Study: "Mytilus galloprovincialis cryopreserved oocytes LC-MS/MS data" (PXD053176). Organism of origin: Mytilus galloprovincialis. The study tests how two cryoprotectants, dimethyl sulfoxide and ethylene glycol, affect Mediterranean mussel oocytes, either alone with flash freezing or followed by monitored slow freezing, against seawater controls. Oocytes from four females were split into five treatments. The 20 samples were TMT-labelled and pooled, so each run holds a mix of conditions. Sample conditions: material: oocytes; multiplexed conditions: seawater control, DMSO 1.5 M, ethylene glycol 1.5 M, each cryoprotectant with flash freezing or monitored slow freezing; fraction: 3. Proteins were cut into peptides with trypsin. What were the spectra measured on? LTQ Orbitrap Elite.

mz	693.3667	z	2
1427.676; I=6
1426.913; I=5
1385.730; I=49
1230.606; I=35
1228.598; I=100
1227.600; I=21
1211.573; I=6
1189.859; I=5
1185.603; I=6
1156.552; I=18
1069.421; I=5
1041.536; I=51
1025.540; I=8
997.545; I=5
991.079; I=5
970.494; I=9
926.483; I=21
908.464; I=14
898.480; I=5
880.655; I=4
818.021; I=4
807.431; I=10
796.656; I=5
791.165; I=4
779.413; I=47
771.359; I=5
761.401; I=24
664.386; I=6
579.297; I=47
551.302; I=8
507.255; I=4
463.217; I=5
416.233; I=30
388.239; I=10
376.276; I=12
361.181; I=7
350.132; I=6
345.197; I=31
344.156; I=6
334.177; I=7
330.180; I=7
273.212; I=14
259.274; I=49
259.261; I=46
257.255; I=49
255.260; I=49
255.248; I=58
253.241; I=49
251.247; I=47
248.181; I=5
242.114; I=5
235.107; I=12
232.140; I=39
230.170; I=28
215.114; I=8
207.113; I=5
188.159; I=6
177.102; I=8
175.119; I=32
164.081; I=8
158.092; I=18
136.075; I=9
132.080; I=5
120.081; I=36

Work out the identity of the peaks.
y1 (175.12), y2 (232.14), y3 (361.18), y7 (807.43), y8 (970.49), y9 (1041.54), b1 (345.20), b2 (416.23), b3 (579.30), b5 (779.41), b6 (926.48), b7 (1025.54), y1-NH3 (158.09), y2-NH3 (215.11), y3-NH3 (344.16), b5-H2O (761.40), b6-H2O (908.46), a2 (388.24), a3 (551.30), a6 (898.48), precursor (1385.73), int(SFV) (334.18), int(SFVE) (463.22), Imm-F (120.08), Imm-Y (136.08), tag ion (230.17)

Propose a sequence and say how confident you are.
(tmt)-DAYLSFVEGR - near certain

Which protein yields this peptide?
Mitochondrial inner membrane protease ATP23 (MGAL_10B025349, A0A8B6HKL6), residues 252 to 261.

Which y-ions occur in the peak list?
y1, y2, y3, y7, y8 and y9.

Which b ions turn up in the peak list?
b1, b2, b3, b5, b6 and b7.